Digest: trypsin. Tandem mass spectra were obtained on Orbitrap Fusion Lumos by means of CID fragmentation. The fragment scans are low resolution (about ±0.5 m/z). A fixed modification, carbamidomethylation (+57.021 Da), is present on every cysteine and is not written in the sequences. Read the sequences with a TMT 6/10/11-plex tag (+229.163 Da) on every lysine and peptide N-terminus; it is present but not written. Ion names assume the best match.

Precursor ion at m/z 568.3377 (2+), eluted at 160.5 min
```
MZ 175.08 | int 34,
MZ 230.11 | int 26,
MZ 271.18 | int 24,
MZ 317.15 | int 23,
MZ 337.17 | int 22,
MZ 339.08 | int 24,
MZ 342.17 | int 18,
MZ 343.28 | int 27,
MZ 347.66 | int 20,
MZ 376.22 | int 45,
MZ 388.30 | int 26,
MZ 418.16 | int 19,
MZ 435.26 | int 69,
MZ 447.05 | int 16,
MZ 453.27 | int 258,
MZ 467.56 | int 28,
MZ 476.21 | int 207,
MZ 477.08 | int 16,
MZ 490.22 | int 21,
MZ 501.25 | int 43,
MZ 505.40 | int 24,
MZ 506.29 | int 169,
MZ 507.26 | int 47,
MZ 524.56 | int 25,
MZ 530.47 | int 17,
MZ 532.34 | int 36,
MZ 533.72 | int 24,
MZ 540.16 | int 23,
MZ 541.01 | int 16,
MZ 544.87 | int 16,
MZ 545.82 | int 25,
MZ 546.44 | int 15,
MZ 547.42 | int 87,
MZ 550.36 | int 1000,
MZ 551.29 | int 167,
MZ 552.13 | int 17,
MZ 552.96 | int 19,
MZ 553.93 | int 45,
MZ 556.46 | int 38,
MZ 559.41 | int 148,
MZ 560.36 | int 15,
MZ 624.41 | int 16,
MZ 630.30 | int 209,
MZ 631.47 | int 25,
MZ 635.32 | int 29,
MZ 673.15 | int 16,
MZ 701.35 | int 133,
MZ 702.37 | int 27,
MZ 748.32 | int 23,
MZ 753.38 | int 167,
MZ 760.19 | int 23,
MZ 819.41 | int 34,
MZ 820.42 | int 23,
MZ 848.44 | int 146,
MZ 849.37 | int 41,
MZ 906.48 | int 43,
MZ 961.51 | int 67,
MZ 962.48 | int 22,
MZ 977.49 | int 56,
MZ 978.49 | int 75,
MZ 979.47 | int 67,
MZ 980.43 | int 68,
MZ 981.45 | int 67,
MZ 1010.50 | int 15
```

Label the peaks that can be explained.
  175.08 y1
  435.26 y3
  506.29 y4
  635.32 y5
  748.32 y6
  819.41 y7
  317.15 b1
  388.30 b2
  501.25 b3
  630.30 b4
  701.35 b5
  848.44 b6
  961.51 b7
  271.18 y2-NH3
  559.41 precursor-H2O++
  507.26 y4 isotope
  631.47 b4 isotope
  702.37 b5 isotope
  849.37 b6 isotope
  962.48 b7 isotope

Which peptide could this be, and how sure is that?
SALEAFLR (very high, 99%)

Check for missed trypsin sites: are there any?
None.

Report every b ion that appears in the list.
b1, b2, b3, b4, b5, b6 and b7.

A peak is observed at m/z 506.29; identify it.
The peak at m/z 506.29 belongs to y4, i.e. the last 4 residues (AFLR), charge 1+.

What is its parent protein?
Histone-lysine N-methyltransferase KMT5C (Kmt5c, Q6Q783), residues 50 to 57.